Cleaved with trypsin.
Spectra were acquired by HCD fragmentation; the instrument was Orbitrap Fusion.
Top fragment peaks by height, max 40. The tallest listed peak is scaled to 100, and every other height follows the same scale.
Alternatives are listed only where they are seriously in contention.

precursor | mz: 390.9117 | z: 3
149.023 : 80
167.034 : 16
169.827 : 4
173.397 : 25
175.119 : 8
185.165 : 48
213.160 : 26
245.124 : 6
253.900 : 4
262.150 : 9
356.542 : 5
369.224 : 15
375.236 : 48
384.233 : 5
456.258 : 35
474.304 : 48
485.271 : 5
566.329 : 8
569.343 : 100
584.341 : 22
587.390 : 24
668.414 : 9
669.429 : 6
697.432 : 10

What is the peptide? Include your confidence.
TKGPTVLVLSR, probability 0.99

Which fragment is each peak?
175.119 = y1, 262.150 = y2, 375.236 = y3, 474.304 = y4, 587.390 = y5, 485.271 = b5, 584.341 = b6, 697.432 = b7, 245.124 = y2-NH3, 669.429 = y6-NH3, 566.329 = b6-H2O

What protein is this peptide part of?
Transketolase (tkt1, A0A0D8FXP6), residues 514 to 524.